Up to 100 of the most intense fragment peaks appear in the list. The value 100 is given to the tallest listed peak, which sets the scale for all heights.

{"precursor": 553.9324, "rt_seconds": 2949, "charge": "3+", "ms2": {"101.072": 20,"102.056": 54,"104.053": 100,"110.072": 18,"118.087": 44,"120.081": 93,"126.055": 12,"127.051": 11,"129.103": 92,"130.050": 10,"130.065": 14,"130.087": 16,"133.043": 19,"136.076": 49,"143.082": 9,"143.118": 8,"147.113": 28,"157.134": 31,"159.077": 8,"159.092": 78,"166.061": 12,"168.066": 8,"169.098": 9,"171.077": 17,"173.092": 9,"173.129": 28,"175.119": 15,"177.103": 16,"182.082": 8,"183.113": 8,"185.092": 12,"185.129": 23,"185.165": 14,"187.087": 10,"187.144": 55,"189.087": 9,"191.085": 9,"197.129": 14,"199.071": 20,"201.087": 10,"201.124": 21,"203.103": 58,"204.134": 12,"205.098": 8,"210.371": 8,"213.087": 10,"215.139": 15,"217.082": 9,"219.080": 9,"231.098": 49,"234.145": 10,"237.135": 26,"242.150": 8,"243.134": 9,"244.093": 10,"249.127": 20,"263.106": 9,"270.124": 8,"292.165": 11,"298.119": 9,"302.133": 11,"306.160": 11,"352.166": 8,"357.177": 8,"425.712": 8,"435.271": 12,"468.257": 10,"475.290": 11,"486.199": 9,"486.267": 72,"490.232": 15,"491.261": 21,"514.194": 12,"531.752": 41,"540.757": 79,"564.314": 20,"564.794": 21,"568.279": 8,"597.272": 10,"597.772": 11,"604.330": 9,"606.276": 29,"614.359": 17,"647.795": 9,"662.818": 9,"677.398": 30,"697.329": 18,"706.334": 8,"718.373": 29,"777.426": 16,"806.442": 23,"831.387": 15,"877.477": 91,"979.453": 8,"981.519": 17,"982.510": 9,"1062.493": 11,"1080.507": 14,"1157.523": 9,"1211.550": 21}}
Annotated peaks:
immonium F 120.081
y1-H2O 129.103
immonium W 159.092
y5 486.267
a1 102.056
immonium Y 136.076
y1 147.113
y9++ 491.261
y10++ 564.794
immonium Q 101.072
b2-H2O 199.071
y9 981.519
y6 614.359
y7 777.426
y1-NH3 130.087
b4-H2O 514.194
y2 204.134
a2 189.087
b2 217.082
int FGF 352.166
Shortlist:
#1 ESEWFGFYKPGQGK - confident
Modified residues: none
Formula: C79H106N18O22
Monoisotopic mass: 1658.7729 Da
Intensity explained: 31%
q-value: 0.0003
Source protein: Palmitoyl-protein thioesterase 1 (LOC116290473, A0A6P8HL07)
Precursor neutral mass: 1658.775 Da
Residues the ladder does not order: E1-S2, E3-W4, G6-F7, P10-Q12
Probably mixed in: TEAELEFLR [z=2] - y1 175.119, b2 231.098, b3 302.133, y3 435.271, y4 564.314, y5 677.398, y6 806.442, y7 877.477

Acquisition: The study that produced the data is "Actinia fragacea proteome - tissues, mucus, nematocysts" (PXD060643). Organism(s): Actinia fragacea. Recorded for this sample: extract: SDT buffer protein extract, trypsin digest. The sample was digested using trypsin. Instrument and fragmentation method: Q Exactive HF, HCD.